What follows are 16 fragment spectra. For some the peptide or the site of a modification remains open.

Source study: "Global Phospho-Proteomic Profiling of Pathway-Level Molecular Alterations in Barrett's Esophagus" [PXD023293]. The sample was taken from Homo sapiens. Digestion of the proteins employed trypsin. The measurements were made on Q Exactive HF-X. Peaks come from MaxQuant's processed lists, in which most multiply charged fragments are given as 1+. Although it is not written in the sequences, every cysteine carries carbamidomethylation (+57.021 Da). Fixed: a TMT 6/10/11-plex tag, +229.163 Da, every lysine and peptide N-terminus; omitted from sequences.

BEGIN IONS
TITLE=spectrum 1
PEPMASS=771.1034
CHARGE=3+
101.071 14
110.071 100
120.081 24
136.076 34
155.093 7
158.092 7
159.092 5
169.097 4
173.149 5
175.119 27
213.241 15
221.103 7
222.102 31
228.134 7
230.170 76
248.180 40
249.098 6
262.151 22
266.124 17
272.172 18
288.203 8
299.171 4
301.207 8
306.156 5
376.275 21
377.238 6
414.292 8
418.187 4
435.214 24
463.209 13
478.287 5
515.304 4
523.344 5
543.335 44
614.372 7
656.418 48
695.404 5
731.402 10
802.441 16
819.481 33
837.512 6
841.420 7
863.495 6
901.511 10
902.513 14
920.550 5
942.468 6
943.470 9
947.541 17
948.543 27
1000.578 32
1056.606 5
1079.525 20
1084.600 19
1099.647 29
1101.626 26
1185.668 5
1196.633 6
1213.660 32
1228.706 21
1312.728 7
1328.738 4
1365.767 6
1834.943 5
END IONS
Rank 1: ALEIYQHQVVVANILESR
Probability correct: 99%
Calculated mass: 2310.2899 Da
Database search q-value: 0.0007
Neutral mass: 2310.288 Da
Fragment matches:
  101.071 Q immonium
  110.071 H immonium
  136.076 Y immonium
  158.092 y1-NH3
  175.119 y1
  228.134 internal QV
  230.170 intact tag
  262.151 y2
  266.124 internal QH
  299.171 internal ANI
  301.207 b1
  414.292 b2
  543.335 b3
  656.418 b4
  731.402 y6
  802.441 y7
  819.481 b5
  901.511 y8
  947.541 b6
  1000.578 y9
  1056.606 a7
  1084.600 b7
  1099.647 y10

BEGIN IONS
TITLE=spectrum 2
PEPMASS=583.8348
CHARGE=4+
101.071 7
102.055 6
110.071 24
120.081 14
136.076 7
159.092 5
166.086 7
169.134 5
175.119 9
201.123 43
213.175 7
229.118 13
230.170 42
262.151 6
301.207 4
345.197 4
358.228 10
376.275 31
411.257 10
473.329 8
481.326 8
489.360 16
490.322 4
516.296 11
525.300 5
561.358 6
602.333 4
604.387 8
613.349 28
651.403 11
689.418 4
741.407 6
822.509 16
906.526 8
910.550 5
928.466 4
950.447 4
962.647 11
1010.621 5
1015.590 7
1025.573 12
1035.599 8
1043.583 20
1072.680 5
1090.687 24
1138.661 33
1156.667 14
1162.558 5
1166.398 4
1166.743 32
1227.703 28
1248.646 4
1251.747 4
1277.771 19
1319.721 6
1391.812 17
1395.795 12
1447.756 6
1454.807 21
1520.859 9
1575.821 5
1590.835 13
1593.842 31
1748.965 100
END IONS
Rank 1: AGPPVPASHIAPAPVQPPMIR
Probability correct: 99%
Calculated mass: 2331.3088 Da
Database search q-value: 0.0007
Neutral mass: 2331.310 Da
Fragment matches:
  101.071 Q immonium
  110.071 H immonium
  175.119 y1
  230.170 intact tag
  301.207 b1
  358.228 b2
  516.296 y4
  613.349 y5
  651.403 b5
  741.407 y6
  906.526 b8
  1015.590 a9
  1025.573 b9-H2O
  1043.583 b9
  1138.661 b10-H2O
  1156.667 b10
  1227.703 b11
  1395.795 b13

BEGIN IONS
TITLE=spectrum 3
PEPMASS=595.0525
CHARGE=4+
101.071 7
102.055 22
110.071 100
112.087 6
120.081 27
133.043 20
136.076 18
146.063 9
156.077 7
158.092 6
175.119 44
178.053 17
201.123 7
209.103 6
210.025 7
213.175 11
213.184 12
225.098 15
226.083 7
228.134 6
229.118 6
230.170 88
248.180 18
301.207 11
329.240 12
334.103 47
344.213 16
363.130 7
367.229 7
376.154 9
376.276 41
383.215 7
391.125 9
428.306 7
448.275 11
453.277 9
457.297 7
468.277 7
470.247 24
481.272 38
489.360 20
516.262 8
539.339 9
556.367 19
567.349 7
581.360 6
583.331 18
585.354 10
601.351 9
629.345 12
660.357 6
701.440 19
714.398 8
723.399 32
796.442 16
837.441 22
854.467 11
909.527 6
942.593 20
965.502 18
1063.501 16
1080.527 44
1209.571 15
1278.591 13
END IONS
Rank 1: NHIENQDECVLNVISHAR
Probability correct: 99%
Calculated mass: 2376.1807 Da
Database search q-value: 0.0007
Neutral mass: 2376.181 Da
Fragment matches:
  101.071 Q immonium
  102.055 E immonium
  110.071 H immonium
  112.087 R-NH3 immonium
  133.043 C(cam) immonium
  158.092 y1-NH3
  175.119 y1
  230.170 intact tag
  344.213 b1
  383.215 y3
  453.277 a2
  470.247 y4
  481.272 b2
  583.331 y5
  723.399 b4
  796.442 y7
  837.441 b5
  909.527 y8
  965.502 b6
  1063.501 b7-NH3
  1080.527 b7
  1209.571 b8

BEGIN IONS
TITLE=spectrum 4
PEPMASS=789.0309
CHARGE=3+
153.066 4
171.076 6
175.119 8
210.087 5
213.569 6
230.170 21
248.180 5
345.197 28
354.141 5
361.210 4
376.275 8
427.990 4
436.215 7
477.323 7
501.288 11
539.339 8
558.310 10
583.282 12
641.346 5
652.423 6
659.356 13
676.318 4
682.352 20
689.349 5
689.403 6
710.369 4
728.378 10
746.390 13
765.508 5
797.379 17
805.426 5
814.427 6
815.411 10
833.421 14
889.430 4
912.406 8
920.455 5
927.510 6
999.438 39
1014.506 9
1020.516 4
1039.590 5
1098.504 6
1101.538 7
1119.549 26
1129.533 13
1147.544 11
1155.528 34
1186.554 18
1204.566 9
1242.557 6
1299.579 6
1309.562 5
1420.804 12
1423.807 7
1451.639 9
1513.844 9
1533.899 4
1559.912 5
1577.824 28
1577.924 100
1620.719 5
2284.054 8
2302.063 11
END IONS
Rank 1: NGVGTSSSM(ox)GSGVSDDVFSSSR
Probability correct: 99%
Calculated mass: 2364.0702 Da
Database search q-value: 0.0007
Neutral mass: 2364.071 Da
Fragment matches:
  175.119 y1
  230.170 intact tag
  436.215 y4
  583.282 y5
  641.346 b5-NH3
  682.352 y6
  728.378 b6-NH3
  797.379 y7
  814.427 b7-H2O
  815.411 b7-NH3
  912.406 y8
  999.438 y9
  1098.504 y10
  1155.528 y11
  1242.557 y12
  1299.579 y13

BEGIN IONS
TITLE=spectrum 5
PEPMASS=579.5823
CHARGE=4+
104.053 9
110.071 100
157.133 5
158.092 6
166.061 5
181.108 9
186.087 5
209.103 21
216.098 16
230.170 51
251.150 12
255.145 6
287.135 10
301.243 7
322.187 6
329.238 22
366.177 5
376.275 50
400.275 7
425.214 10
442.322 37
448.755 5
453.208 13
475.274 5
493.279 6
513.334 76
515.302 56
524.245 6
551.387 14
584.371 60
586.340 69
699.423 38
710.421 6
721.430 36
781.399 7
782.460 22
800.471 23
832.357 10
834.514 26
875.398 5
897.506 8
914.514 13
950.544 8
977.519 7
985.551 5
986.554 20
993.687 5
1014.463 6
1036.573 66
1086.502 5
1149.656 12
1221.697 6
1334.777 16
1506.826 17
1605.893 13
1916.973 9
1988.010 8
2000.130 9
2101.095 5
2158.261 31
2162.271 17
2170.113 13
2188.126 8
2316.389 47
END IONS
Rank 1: VLHMVGDKPVFSFQPR
Probability correct: 90%
Calculated mass: 2314.3026 Da
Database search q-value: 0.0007
Neutral mass: 2314.300 Da
Fragment matches:
  104.053 M immonium
  110.071 H immonium
  158.092 y1-NH3
  230.170 intact tag
  255.145 y2-NH3
  301.243 a1
  329.238 b1
  442.322 b2
  551.387 a3
  710.421 b4
  781.399 y6
  977.519 y8
  1334.777 y9
  1506.826 y11
  1605.893 y12

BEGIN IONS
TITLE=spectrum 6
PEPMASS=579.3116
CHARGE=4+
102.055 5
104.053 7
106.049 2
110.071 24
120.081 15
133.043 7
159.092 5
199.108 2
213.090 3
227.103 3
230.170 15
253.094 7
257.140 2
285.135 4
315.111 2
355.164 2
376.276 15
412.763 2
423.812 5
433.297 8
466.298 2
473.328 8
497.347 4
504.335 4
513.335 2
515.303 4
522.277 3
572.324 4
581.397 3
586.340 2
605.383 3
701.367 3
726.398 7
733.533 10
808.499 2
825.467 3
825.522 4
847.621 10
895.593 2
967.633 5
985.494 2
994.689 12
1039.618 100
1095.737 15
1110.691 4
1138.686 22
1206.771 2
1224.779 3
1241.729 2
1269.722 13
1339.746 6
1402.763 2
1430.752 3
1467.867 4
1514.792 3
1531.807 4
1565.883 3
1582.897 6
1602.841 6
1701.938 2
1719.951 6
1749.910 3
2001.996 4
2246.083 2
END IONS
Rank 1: VGEGPGVCWLAPEQTAGK
Probability correct: 90%
Calculated mass: 2313.2193 Da
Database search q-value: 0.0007
Neutral mass: 2313.217 Da
Fragment matches:
  102.055 E immonium
  133.043 C(cam) immonium
  159.092 W immonium
  230.170 intact tag
  376.276 y1
  433.297 y2
  504.335 y3
  515.303 b3
  572.324 b4
  605.383 y4
  726.398 b6
  825.467 b7
  985.494 b8

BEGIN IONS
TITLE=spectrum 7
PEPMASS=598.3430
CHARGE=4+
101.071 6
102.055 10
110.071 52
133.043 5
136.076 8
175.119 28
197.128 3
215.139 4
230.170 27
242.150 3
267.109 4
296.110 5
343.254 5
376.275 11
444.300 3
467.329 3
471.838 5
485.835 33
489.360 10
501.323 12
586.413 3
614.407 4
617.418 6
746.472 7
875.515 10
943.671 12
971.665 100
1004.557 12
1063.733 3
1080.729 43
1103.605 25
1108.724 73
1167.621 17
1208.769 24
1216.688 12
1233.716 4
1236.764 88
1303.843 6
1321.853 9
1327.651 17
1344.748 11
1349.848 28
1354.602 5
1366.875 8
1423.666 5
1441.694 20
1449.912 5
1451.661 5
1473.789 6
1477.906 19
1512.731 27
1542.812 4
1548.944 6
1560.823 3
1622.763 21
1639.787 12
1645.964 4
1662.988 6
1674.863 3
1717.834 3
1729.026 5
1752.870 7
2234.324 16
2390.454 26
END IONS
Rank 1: LRPQTYDLQESNVQLK
Probability correct: 90%
Calculated mass: 2389.3371 Da
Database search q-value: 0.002
Neutral mass: 2389.343 Da
Fragment matches:
  101.071 Q immonium
  102.055 E immonium
  136.076 Y immonium
  230.170 intact tag
  343.254 b1
  376.275 y1
  489.360 y2
  617.418 y3
  1103.605 b7
  1216.688 b8
  1344.748 b9
  1473.789 b10
  1542.812 b11-H2O
  1560.823 b11
  1674.863 b12

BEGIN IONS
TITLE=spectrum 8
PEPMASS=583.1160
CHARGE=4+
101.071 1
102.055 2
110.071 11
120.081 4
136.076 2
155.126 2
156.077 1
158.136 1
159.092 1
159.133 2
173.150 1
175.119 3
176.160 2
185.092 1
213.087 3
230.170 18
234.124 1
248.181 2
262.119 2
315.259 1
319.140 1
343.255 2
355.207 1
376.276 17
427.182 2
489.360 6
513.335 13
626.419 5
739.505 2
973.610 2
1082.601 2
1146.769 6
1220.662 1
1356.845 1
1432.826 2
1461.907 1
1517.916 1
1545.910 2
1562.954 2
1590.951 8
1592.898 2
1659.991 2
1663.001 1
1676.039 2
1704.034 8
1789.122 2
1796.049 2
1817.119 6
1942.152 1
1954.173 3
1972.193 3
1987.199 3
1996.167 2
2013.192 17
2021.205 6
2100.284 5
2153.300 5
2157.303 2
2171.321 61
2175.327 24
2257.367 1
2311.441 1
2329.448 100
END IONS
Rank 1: LSKGEMKELLHK
Probability correct: 99%
Calculated mass: 2328.4374 Da
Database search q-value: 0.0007
Neutral mass: 2328.435 Da
Fragment matches:
  102.055 E immonium
  110.071 H immonium
  230.170 intact tag
  315.259 a1
  343.255 b1
  376.276 y1
  513.335 y2
  626.419 y3
  739.505 y4
  973.610 b5
  1356.845 y7
  1461.907 b7
  1562.954 a8
  1590.951 b8
  1676.039 a9
  1704.034 b9
  1789.122 a10
  1817.119 b10
  1954.173 b11
  1987.199 y11
  2329.448 precursor

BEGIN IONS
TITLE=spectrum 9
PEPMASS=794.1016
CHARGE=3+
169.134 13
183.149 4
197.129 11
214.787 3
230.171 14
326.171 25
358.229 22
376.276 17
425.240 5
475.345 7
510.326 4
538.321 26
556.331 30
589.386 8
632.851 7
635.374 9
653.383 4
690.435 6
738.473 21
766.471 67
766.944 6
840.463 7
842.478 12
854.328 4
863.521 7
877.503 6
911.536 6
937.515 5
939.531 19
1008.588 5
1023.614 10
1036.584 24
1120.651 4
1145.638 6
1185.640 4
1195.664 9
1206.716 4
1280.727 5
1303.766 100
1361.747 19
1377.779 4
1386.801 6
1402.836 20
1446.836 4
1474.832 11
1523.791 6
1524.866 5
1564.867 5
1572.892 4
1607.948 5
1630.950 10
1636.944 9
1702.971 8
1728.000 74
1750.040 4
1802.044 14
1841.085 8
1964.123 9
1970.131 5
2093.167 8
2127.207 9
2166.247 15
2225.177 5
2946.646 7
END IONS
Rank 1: LQIRPADGDVAAQWVEVQR
Probability correct: 50%
Lower-ranked matches: QLIRPADGDVAAQWVEVQR - 10%; another sequence or form - 40%
Neutral mass: 2379.283 Da
Fragment matches, assuming the first:
  230.171 intact tag
  1023.614 b7
  1185.640 y10
  1195.664 b9
  1564.867 b13

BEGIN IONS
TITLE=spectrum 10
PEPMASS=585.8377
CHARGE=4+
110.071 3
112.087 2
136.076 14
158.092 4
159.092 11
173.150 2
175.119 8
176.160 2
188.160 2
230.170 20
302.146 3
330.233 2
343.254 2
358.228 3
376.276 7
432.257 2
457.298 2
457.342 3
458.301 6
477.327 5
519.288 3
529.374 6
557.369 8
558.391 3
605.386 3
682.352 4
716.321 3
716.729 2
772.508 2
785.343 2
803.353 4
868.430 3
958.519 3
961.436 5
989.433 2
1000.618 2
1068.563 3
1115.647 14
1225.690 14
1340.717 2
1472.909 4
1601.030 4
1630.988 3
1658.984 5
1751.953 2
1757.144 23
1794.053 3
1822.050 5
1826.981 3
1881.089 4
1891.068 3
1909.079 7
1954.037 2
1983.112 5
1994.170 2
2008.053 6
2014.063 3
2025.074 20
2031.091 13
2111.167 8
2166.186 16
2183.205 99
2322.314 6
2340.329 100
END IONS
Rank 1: QGKVEDKWYSLSGR
Probability correct: 99%
Calculated mass: 2339.3206 Da
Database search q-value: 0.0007
Neutral mass: 2339.322 Da
Fragment matches:
  112.087 R-NH3 immonium
  136.076 Y immonium
  158.092 y1-NH3
  159.092 W immonium
  175.119 y1
  230.170 intact tag
  302.146 y3-NH3
  330.233 a1
  358.228 b1
  432.257 y4
  519.288 y5
  682.352 y6
  772.508 b3
  868.430 y7
  1000.618 b5
  1115.647 b6
  1225.690 y8
  1340.717 y9
  1472.909 b7
  1630.988 a8
  1658.984 b8
  1794.053 a9
  1822.050 b9
  1881.089 a10
  1891.068 b10-H2O
  1909.079 b10
  1983.112 y13
  2340.329 precursor

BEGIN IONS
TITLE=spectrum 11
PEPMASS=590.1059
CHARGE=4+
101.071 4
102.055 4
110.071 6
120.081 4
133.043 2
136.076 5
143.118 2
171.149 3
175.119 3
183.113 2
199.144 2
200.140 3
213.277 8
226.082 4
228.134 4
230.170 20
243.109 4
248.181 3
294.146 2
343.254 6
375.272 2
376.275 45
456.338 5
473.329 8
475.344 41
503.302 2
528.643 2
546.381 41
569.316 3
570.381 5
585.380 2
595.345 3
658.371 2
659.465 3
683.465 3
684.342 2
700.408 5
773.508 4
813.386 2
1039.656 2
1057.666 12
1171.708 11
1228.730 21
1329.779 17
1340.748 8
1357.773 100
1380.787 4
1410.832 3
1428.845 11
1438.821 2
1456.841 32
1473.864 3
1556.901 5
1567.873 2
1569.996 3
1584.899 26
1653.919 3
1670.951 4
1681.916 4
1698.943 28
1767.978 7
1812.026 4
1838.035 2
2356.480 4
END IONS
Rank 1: LLEDKNGEVQNLAVK
Probability correct: 99%
Calculated mass: 2356.3934 Da
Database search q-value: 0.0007
Neutral mass: 2356.394 Da
Fragment matches:
  101.071 Q immonium
  102.055 E immonium
  200.140 internal VQ-CO
  228.134 internal VQ
  230.170 intact tag
  243.109 internal QN
  343.254 b1
  376.275 y1
  456.338 b2
  475.344 y2
  546.381 y3
  585.380 b3
  658.371 internal KNGE
  659.465 y4
  700.408 b4
  773.508 y5
  1039.656 b5-H2O
  1057.666 b5
  1171.708 b6
  1228.730 b7
  1329.779 a8
  1340.748 b8-NH3
  1357.773 b8
  1428.845 a9
  1438.821 b9-H2O
  1456.841 b9
  1556.901 a10
  1567.873 b10-NH3
  1584.899 b10
  1670.951 a11
  1681.916 b11-NH3
  1698.943 b11
  1812.026 b12

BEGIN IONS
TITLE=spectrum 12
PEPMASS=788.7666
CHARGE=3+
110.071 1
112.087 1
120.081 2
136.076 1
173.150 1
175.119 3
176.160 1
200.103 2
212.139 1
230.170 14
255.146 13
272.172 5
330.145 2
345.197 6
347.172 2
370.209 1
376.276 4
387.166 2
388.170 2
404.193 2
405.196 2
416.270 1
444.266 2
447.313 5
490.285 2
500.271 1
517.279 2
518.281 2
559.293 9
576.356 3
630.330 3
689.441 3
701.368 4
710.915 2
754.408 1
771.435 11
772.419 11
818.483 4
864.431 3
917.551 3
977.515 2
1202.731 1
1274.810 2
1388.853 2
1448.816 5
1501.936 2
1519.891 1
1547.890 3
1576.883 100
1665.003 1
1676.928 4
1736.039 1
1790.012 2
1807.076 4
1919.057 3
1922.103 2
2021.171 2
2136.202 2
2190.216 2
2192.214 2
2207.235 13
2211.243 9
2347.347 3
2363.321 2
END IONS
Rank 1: SAELGCTVDEVESLIKR
Probability correct: 60%
Lower-ranked matches: another sequence or form - 40%
Neutral mass: 2363.278 Da
Fragment matches:
  112.087 R-NH3 immonium
  175.119 y1
  230.170 intact tag
  517.279 b3
  1202.731 y8
  2190.216 b16

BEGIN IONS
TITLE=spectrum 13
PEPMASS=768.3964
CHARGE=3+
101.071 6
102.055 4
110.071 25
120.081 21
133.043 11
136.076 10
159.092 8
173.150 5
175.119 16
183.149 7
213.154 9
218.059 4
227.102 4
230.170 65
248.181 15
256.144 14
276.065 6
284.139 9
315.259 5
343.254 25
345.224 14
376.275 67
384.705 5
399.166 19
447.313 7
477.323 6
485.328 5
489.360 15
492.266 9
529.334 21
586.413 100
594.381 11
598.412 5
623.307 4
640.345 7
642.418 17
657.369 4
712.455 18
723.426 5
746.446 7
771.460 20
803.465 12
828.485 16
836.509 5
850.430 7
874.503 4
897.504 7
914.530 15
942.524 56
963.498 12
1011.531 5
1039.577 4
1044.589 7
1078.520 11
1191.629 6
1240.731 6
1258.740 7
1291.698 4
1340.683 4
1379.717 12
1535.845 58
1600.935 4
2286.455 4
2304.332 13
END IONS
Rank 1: LWLEGNPWDCGCPLK
Probability correct: 99%
Calculated mass: 2302.1644 Da
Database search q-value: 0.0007
Neutral mass: 2302.167 Da
Fragment matches:
  102.055 E immonium
  133.043 C(cam) immonium
  159.092 W immonium
  218.059 internal CG
  230.170 intact tag
  256.144 internal PW-CO
  276.065 internal DC
  284.139 internal PW
  315.259 a1
  343.254 b1
  376.275 y1
  399.166 internal PWD
  489.360 y2
  529.334 b2
  586.413 y3
  642.418 b3
  746.446 y4
  771.460 b4
  803.465 y5
  828.485 b5
  914.530 a6
  942.524 b6
  963.498 y6
  1039.577 b7
  1078.520 y7
  1340.683 b9

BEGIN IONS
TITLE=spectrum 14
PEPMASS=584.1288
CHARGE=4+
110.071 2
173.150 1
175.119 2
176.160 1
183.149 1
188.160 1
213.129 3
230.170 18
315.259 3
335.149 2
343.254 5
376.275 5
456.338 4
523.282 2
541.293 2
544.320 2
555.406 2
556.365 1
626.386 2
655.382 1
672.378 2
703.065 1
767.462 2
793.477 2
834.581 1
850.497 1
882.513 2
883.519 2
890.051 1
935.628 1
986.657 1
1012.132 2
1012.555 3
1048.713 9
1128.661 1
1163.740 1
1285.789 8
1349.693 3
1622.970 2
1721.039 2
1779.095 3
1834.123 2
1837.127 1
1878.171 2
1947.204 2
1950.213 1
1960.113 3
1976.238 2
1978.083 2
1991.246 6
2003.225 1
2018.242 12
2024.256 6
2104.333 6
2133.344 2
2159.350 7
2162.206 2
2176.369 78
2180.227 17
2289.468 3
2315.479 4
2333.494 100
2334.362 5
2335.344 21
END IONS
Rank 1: LLVGNKSDLTTKK
Probability correct: 90%
Calculated mass: 2332.4865 Da
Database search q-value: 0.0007
Neutral mass: 2332.486 Da
Fragment matches:
  230.170 intact tag
  315.259 a1
  343.254 b1
  376.275 y1
  456.338 b2
  555.406 b3
  834.581 y3
  890.051 y10²⁺
  935.628 y4
  1048.713 y5
  1163.740 y6
  1285.789 b8
  1779.095 y10
  1878.171 y11
  1991.246 y12
  2333.494 precursor

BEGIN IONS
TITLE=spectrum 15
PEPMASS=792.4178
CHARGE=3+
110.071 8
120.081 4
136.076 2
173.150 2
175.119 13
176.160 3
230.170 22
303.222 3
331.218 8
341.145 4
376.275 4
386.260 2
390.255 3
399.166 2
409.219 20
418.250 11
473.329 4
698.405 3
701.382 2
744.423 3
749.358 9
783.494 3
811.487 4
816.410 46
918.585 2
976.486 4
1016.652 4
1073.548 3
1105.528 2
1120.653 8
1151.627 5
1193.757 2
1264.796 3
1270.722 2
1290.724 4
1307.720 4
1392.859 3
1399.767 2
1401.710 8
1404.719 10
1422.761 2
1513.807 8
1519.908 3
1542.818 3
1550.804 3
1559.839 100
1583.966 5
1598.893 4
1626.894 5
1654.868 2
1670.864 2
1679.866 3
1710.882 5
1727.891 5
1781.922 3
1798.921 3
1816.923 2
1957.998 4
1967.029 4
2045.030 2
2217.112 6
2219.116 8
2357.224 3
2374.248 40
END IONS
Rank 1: TSPWDPKENLPQDYAR
Probability correct: 99%
Calculated mass: 2374.2323 Da
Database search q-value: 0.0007
Neutral mass: 2374.232 Da
Fragment matches:
  136.076 Y immonium
  175.119 y1
  230.170 intact tag
  303.222 a1
  331.218 b1
  341.145 internal PQD
  390.255 a2
  399.166 internal PWD
  409.219 y3
  418.250 b2
  698.405 internal PKEN
  701.382 b4
  749.358 y6
  811.487 internal PKENL
  816.410 b5
  976.486 y8
  1105.528 y9
  1270.722 b7
  1399.767 b8
  1513.807 b9
  1542.818 y11-NH3
  1559.839 y11
  1598.893 a10
  1626.894 b10
  1957.998 y14
  1967.029 b13
  2045.030 y15

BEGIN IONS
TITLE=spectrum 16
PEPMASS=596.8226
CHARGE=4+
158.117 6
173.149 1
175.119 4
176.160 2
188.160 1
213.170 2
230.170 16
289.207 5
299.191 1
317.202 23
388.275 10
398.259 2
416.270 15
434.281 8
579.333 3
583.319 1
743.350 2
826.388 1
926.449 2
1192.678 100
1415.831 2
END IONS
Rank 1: TPPRRPVPVADCEPPPVDR
Probability correct: 60%
Lower-ranked matches: STVEHFSRSFKETTNR - 10%; another sequence or form - 30%
Neutral mass: 2383.261 Da
Fragment matches, assuming the first:
  175.119 y1
  230.170 intact tag
  434.281 b10³⁺
  583.319 y5
  1415.831 b11